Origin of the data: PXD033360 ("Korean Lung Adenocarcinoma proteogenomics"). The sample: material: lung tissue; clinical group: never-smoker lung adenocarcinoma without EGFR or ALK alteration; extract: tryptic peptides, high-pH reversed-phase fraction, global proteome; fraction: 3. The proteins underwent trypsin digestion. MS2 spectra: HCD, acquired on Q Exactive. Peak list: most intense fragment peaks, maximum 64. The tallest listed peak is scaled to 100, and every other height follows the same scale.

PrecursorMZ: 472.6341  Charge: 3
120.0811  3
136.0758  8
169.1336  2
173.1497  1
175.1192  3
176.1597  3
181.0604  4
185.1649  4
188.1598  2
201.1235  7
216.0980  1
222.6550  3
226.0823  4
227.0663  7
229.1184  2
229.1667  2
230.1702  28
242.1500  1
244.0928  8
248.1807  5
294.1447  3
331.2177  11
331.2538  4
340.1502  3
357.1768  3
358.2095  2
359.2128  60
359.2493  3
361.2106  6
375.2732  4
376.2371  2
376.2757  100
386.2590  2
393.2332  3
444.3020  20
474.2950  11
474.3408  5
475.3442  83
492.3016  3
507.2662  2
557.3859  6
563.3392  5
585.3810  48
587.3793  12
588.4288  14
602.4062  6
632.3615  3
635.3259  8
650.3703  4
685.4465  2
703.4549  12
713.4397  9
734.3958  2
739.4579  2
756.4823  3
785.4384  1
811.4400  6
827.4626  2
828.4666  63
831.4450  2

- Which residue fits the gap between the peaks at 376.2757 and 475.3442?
  Taking the difference yields 99.0685, in agreement with valine (V), residue mass 99.0684.

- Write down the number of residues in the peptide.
  8 residues in total.

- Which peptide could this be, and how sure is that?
  (+229.16)-EILQDLVK(+229.16) [0.99]

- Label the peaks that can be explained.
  {"internal DL-CO": 201.1235, "internal QD-CO": 216.0980, "internal DL": 229.1184, "whole tag": 230.1702, "internal LQ": 242.1500, "internal QD": 244.0928, "a1": 331.2177, "internal LQD": 357.1768, "b1": 359.2128, "y1-NH3": 359.2493, "y1": 376.2757, "a2": 444.3020, "y2": 475.3442, "a3": 557.3859, "b3": 585.3810, "y3": 588.4288, "y4-H2O": 685.4465, "y4": 703.4549, "b4": 713.4397, "b5-NH3": 811.4400, "b5": 828.4666}

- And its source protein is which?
  Proteasome adapter and scaffold protein ECM29 (ECPAS, Q5VYK3), residues 1162 to 1169.